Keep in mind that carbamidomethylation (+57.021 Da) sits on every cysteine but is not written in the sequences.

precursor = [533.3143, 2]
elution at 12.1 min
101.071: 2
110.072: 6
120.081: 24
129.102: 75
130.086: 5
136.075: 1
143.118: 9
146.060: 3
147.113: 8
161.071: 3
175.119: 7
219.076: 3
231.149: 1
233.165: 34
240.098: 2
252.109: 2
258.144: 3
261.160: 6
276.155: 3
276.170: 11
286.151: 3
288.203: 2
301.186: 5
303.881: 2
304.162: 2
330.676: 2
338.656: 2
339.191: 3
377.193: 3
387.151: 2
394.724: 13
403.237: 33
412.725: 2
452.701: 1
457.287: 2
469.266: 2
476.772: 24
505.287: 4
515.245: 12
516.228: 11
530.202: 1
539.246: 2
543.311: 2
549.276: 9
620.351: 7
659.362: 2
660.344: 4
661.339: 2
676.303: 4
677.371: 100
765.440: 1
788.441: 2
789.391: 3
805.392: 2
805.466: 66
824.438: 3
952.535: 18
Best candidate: IFKGYRPGK
Reliability: 99%
Alternatives: n/a
Modifications: none
Molecular formula: C51H80N14O11
Explained intensity: 79%
Bond coverage: 7 of 8
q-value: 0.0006
Protein match: Nexilin (NEXN, Q0ZGT2)
Location: 301-309
Species: Homo sapiens
Order not fixed by the main ion series: P7-G8
Explained peaks:
* 677.371 = y6
* 129.102 = y1-H2O
* 805.466 = y7
* 233.165 = a2
* 403.237 = y7(2+)
* 476.772 = y8(2+)
* 120.081 = imm. F
* 952.535 = y8
* 394.724 = y7-NH3(2+)
* 276.170 = internal FK
* 147.113 = y1
* 620.351 = y5
* 261.160 = b2
* 130.086 = y1-NH3
* 301.186 = y3
* 660.344 = y6-NH3
* 505.287 = internal KGYR
* 377.193 = internal GYR
* 339.191 = y6(2+)
* 457.287 = y4
* 788.441 = y7-NH3
* 330.676 = y6-NH3(2+)
* 136.075 = imm. Y
* 765.440 = b6

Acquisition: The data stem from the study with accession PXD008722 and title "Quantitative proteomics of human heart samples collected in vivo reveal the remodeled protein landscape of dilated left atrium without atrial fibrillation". The sample was prepared from Homo sapiens. The sample: material: right atrium biopsy; clinical group: mitral valve regurgitation; fraction: 7. Proteolytic enzyme: trypsin. The fragmentation method was HCD, and the measurements were made on Q Exactive.